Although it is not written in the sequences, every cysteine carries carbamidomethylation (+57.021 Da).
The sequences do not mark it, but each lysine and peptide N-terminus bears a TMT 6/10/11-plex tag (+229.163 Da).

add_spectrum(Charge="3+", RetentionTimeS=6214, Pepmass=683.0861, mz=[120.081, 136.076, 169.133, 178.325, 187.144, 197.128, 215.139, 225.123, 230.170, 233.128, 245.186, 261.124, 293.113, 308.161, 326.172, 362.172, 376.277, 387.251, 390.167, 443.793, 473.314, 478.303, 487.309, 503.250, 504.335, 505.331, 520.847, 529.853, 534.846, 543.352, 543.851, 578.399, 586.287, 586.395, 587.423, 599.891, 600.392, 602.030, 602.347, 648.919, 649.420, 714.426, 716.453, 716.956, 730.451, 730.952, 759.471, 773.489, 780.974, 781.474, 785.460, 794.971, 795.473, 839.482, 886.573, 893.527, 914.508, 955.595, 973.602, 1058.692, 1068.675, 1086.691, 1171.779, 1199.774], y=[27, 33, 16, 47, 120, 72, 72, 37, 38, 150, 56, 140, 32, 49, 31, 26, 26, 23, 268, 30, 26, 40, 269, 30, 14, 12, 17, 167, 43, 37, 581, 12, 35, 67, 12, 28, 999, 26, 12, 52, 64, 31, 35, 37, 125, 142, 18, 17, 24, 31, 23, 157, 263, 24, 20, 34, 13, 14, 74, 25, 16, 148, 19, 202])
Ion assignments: y2 (245.186), b1 (587.423), b3 (773.489), b3^2 (387.251), b4 (886.573), b4^2 (443.793), b5 (973.602), b5^2 (487.309), b6 (1086.691), b6^2 (543.851), b7 (1199.774), b7^2 (600.392), b8^2 (648.919), b9^2 (730.451), b10^2 (794.971), b5-H2O (955.595), b5-H2O^2 (478.303), b6-H2O (1068.675), b6-H2O^2 (534.846), b12-NH3^2 (893.527), a6 (1058.692), a7 (1171.779), internal IT-CO (187.144), internal IT-H2O (197.128), internal IT (215.139), internal PY-CO (233.128), internal PY (261.124), internal YE (293.113), internal PYE (390.167), internal IPYE (503.250), imm Y (136.076), cleaved tag (230.170), b8^2 isotope (649.420), b9^2 isotope (730.952), b10^2 isotope (795.473)
ID: KGELSIIPYEITLL 99%
Formula: C91[13C]8H165N17[15N]2O26 | Calculated mass: 2046.2382 Da | Error: -0.9 ppm | Matched intensity: 82% | Bond coverage: 10 of 13 | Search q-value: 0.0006 | Source protein: Lysine--tRNA ligase (KARS1, Q15046) | Organism: Homo sapiens | Peptide ends: one end was not made by the enzyme | Residues whose order the peaks leave open: G2-E3, I11-T12

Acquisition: The sample was obtained from Homo sapiens. Conditions of this sample: material: cultured cells. The sample was digested using trypsin. Instrument: Orbitrap Fusion Lumos; fragmentation: HCD.